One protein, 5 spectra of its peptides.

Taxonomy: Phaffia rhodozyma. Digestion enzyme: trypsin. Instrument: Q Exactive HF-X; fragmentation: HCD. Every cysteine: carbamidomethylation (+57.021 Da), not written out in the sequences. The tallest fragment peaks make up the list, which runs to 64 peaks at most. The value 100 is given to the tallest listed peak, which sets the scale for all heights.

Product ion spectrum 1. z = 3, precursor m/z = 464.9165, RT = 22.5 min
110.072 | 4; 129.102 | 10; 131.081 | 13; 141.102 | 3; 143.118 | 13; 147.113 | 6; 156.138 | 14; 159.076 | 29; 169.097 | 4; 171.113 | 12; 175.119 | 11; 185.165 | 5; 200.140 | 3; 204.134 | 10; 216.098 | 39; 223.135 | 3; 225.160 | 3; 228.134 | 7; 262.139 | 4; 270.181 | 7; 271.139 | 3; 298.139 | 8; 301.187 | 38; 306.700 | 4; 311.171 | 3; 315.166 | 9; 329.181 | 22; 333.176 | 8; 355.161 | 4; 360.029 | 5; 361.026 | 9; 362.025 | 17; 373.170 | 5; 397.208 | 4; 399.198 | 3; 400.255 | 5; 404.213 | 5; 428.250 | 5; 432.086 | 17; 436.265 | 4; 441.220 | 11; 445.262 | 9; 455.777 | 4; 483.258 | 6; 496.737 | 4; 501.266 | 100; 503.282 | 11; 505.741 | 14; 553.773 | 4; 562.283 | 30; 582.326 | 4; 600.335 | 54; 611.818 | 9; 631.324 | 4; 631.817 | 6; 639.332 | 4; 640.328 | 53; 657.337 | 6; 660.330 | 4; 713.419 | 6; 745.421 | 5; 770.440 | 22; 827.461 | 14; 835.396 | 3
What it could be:
1) IGVLESHPDGGRR	secure, 99%
Assignments: imm H 110.07; a2 143.12; b2 171.11; y1 175.12; y4++ 223.14; b3 270.18; y8++ 441.22; y4 445.26; y9-H2O++ 496.74; y9++ 505.74; y10-NH3++ 553.77; y10++ 562.28; y11++ 611.82; y12-H2O++ 631.32; y12-NH3++ 631.82; y6-H2O 639.33; y12++ 640.33; y6 657.34
Probably mixed in: TGGIVPAEGK (2+, m/z 464.76): y1 147.11; b2 159.08; y2 204.13; b3 216.10; b4 329.18; y3 333.18; y4 404.21; b5 428.25; y5 501.27; y6 600.34; y7 713.42; y8 770.44; y9 827.46

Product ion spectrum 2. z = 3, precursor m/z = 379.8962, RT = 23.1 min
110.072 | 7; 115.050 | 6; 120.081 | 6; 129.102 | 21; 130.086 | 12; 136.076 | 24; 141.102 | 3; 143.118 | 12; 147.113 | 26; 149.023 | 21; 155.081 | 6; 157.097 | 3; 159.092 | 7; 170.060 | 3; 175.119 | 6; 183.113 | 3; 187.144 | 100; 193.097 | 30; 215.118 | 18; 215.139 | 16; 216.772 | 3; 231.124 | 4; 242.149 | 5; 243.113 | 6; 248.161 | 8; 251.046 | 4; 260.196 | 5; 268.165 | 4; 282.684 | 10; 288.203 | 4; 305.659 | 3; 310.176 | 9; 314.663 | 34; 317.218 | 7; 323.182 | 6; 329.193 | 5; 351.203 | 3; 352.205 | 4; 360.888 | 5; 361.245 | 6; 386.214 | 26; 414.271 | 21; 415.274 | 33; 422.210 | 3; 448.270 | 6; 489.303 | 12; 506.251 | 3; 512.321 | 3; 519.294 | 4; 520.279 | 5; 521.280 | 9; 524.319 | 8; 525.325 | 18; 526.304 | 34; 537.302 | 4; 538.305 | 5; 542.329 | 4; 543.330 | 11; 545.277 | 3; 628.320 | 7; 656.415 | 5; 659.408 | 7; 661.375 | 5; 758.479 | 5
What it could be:
1) K(+114.04)HVGIGALTK	secure, 99%
Assignments: imm H 110.07; y1-H2O 129.10; y1-NH3 130.09; y1 147.11; y2 248.16; a2 352.21; y3 361.25; y4-H2O 414.27; y9++ 448.27; y5 489.30; y7 659.41; y8 758.48

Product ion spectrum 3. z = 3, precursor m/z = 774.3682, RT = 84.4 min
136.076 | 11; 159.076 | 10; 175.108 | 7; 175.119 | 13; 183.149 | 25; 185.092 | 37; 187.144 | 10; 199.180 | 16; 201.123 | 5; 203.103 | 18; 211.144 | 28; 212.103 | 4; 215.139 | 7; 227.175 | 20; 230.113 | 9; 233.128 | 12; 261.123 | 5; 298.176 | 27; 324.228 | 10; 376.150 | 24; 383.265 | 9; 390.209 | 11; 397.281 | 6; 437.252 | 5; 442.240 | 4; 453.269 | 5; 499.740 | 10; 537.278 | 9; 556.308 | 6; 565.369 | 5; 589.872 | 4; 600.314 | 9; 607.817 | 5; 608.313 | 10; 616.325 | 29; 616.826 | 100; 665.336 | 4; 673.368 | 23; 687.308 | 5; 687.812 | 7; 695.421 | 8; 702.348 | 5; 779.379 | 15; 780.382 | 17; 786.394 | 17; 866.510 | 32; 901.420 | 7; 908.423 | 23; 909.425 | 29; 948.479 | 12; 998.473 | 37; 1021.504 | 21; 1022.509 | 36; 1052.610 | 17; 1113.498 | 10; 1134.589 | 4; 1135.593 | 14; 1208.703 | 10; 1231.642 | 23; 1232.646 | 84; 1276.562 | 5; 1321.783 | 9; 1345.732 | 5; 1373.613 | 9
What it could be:
1) TGAYK(+114.04)ELAPYDPDWYYVR	secure, 99%
Assignments: imm Y 136.08; b2 159.08; y1 175.12; b3-H2O 212.10; b3 230.11; y3 437.25; y7++ 499.74; y4 600.31; y10++ 687.31; y10++ isotope 687.81; y12++ 779.38; y5 786.39; y6 901.42; b8 948.48; y7 998.47; y8 1113.50; y9 1276.56; y10 1373.61
Probably mixed in: TTLPLLENQFSQR (2+, m/z 773.92): b2 203.10; y3 390.21; y4 537.28; y5 665.34; y7 908.42; y8 1021.50; y9 1134.59; y10 1231.64

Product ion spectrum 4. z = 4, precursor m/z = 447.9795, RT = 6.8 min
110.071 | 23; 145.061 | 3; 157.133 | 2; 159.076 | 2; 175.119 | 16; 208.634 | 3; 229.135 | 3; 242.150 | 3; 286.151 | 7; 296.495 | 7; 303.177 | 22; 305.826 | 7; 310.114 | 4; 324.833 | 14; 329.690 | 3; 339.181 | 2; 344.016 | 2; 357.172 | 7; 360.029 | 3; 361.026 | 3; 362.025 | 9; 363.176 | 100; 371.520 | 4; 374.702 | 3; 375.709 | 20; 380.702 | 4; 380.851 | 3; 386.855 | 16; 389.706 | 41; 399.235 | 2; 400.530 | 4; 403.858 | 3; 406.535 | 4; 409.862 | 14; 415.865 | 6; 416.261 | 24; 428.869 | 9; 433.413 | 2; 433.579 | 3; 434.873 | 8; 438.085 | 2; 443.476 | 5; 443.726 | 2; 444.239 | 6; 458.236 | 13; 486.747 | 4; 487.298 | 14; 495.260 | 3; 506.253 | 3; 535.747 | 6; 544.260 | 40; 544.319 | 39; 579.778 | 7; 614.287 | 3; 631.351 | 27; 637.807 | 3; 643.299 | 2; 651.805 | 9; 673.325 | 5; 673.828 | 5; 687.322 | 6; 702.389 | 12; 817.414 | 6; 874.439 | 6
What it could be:
1) RGSRPSHHGDASGAIQR	secure, 99%
Assignments: imm H 110.07; int(GS) 145.06; int(AS) 159.08; y1 175.12; y3++ 208.63; b4++ 229.14; int(IQ) 242.15; y2-NH3 286.15; y2 303.18; b8+++ 305.83; int(HGD) 310.11; b9+++ 324.83; b10+++ 363.18; b7-H2O++ 380.70; b11+++ 386.86; b7++ 389.71; y3-NH3 399.24; b12+++ 415.87; y3 416.26; b13+++ 434.87; precursor-H2O++++ 443.48; precursor-NH3++++ 443.73; b8++ 458.24; b9++ 486.75; y4 487.30; y10++ 506.25; b10-NH3++ 535.75; b10++ 544.26; y5 544.32; b11++ 579.78; b12-H2O++ 614.29; y6 631.35; b13++ 651.81; b14++ 687.32; y7 702.39; y8 817.41; y9 874.44

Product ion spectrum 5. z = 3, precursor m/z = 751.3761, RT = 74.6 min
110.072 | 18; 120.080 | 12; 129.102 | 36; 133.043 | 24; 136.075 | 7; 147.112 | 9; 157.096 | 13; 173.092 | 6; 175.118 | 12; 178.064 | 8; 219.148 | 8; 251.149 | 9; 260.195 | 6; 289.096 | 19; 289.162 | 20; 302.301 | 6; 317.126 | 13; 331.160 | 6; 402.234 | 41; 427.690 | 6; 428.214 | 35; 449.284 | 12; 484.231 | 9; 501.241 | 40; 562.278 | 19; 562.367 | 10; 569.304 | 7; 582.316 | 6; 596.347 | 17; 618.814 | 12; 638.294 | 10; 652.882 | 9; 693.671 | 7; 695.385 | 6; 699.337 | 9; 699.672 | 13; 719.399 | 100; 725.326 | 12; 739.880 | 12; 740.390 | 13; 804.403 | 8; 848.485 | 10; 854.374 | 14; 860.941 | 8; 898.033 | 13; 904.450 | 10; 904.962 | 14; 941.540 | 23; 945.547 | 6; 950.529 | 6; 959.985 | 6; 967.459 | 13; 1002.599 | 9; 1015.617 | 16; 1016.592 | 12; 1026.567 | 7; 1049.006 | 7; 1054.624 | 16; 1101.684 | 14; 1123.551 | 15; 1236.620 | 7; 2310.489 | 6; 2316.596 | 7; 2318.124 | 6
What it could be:
1) GVCQSLEK(+114.04)IGVLESHPDGGR	secure, 99%
Assignments: imm H 110.07; a2 129.10; imm C(cam) 133.04; b2 157.10; y1 175.12; y3 289.16; b3 317.13; y8++ 427.69; y9++ 484.23; y5 501.24; y11++ 562.28; y12++ 618.81; y6 638.29; y18+++ 699.34; y18+++ isotope 699.67; y7 725.33; y13++ 739.88; y14++ 804.40; y8 854.37; y15++ 860.94; y17-NH3++ 959.99; y9 967.46; y11 1123.55; y12 1236.62

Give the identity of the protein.
40s ribosomal protein s19 (A0A0F7SGS6).

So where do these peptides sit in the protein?
TGAYKELAPYDPDWYYVR (37-54), KHVGIGALTK (66-75), RGSRPSHHGDASGAIQR (83-99), GVCQSLEKIGVLESHPDGGR (100-119), IGVLESHPDGGRR (108-120).

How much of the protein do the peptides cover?
66 of the 165 residues, or 40%.